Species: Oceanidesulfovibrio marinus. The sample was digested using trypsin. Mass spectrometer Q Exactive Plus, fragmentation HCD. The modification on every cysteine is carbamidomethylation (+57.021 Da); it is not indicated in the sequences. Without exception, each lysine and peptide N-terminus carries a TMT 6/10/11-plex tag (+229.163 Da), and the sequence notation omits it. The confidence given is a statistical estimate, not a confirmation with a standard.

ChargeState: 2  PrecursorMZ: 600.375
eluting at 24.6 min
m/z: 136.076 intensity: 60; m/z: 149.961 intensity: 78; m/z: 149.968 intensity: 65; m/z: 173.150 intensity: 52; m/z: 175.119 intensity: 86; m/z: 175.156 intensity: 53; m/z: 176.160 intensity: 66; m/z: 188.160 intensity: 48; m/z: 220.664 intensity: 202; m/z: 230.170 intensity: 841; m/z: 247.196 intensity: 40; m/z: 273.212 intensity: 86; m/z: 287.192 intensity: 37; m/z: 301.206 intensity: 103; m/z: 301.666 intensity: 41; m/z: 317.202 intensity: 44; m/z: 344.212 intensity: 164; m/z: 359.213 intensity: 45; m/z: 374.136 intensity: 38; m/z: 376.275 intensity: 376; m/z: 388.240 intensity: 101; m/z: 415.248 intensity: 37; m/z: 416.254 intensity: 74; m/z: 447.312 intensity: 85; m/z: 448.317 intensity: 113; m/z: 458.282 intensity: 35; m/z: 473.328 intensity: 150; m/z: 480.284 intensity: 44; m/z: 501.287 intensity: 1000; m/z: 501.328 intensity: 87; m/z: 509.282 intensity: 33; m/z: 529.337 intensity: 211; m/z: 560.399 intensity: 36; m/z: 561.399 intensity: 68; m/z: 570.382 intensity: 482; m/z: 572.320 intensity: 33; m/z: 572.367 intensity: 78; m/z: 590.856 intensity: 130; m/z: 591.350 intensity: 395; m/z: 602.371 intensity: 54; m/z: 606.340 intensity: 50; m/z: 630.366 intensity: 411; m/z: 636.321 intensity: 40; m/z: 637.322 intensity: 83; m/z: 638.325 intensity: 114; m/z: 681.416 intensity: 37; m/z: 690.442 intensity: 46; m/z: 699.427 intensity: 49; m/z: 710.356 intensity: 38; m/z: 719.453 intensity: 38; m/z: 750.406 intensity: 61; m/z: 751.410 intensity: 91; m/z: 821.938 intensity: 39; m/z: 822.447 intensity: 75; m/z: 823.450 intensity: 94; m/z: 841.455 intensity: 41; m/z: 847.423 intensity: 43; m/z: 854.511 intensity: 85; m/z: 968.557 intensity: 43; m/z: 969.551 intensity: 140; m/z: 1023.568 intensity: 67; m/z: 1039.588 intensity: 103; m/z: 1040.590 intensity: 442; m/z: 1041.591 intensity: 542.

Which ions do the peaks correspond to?
ion	m/z
y1+	376.275
y2+	473.328
y3+	570.382
y4+	699.427
b1+	301.206
b2+	388.240
b3+	501.328
b4+	630.366
y4-H2O+	681.416
a1+	273.212
a4+	602.371
intact tag	230.170

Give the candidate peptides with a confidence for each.
ASLEPPK
How sure: near certain, 99%